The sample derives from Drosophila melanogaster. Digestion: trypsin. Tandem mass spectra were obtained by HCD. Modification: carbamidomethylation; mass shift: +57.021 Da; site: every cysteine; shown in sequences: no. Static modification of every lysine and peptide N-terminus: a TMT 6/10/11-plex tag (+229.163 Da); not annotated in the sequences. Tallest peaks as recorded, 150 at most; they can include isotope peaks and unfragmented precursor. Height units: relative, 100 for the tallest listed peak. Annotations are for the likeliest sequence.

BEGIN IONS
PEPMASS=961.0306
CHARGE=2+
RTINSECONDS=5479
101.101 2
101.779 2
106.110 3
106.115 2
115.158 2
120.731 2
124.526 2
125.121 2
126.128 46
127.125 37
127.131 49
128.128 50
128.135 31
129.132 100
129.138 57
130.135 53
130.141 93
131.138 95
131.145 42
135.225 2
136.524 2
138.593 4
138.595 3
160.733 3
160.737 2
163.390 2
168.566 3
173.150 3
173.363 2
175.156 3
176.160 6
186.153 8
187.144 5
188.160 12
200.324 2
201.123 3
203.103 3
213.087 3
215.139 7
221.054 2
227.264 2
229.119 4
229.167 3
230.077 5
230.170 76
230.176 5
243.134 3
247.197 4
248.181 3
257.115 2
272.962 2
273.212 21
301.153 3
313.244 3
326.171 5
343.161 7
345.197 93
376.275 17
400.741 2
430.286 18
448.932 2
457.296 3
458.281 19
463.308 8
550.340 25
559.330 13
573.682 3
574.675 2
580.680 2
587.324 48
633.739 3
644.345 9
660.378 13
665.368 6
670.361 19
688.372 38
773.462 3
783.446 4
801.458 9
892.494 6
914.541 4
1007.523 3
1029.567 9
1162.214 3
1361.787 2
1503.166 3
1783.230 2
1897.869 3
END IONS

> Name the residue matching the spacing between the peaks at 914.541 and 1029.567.
A difference of 115.026 is observed; it matches aspartate (D), residue mass 115.027.

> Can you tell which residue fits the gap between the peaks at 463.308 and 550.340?
A difference of 87.032 is observed; it matches serine (S), residue mass 87.032.

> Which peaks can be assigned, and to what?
{"376.275": "y1", "463.308": "y2", "550.340": "y3", "665.368": "y4", "892.494": "y6", "1007.523": "y7", "345.197": "b1", "458.281": "b2", "587.324": "b3", "688.372": "b4", "801.458": "b5", "914.541": "b6", "1029.567": "b7", "670.361": "b4-18", "783.446": "b5-18", "430.286": "a2", "559.330": "a3", "660.378": "a4", "773.462": "a5", "187.144": "internal TI-28", "201.123": "internal LD-28", "215.139": "internal TI", "229.119": "internal LD", "230.077": "internal DN", "243.134": "internal IE", "343.161": "internal LDN", "230.170": "intact tag", "126.128": "tag reporter", "127.125": "tag reporter", "127.131": "tag reporter", "128.128": "tag reporter", "128.135": "tag reporter", "129.132": "tag reporter", "129.138": "tag reporter", "130.135": "tag reporter", "130.141": "tag reporter", "131.138": "tag reporter", "131.145": "tag reporter"}

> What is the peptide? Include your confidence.
* DIETILDNLDSSK: 99%